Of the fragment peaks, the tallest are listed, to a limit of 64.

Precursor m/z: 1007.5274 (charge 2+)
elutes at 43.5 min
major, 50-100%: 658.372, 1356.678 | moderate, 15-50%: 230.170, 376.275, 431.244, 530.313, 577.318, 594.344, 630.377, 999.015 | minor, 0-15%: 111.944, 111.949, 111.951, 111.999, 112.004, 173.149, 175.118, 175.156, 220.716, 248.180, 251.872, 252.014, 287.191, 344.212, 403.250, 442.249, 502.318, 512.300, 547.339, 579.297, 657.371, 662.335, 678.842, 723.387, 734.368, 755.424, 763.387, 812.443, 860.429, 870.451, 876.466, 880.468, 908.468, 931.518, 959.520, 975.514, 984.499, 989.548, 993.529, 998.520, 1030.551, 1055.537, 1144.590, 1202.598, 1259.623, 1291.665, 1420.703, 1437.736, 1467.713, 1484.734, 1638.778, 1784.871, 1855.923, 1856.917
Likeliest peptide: (+229.16)-GGSVQPGFANFEW(+31.99)K(+229.16)
Assignment confidence: highly likely
Alternatives: none
Modifications: a TMT 6/10/11-plex tag on the N-terminus, dioxidation on W13 and a TMT 6/10/11-plex tag on K14
Molecular formula: C87[13C]8H138N20[15N]2O26
Error: +2.0 ppm
Share of listed intensity explained: 76%
Bonds covered: 13 of 13
Organism: Oceanidesulfovibrio marinus
Neutral mass: 2013.040 Da
Residues the ladder does not order: none
Peaks accounted for:
230.170 → cleaved tag
287.191 → b1
344.212 → b2
376.275 → y1
403.250 → a3
431.244 → b3
502.318 → a4
512.300 → b4-H2O
530.313 → b4
577.318 → y2-NH3
594.344 → y2
630.377 → a5
658.372 → b5
678.842 → y9²⁺
723.387 → y3
755.424 → b6
812.443 → b7
870.451 → y4
931.518 → a8
959.520 → b8
984.499 → y5
998.520 → parent-H2O²⁺
999.015 → parent-NH3²⁺
1030.551 → b9
1055.537 → y6
1144.590 → b10
1202.598 → y7
1259.623 → y8
1291.665 → b11
1356.678 → y9
1420.703 → b12
1467.713 → y10-NH3
1484.734 → y10
1638.778 → b13

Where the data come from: Sample organism: Oceanidesulfovibrio marinus. Recorded for this sample: run type: fraction series; strain: CS1; material: cells. Enzymatic digestion was performed using trypsin. For these measurements the instrument was Q Exactive Plus and fragmentation was done by HCD.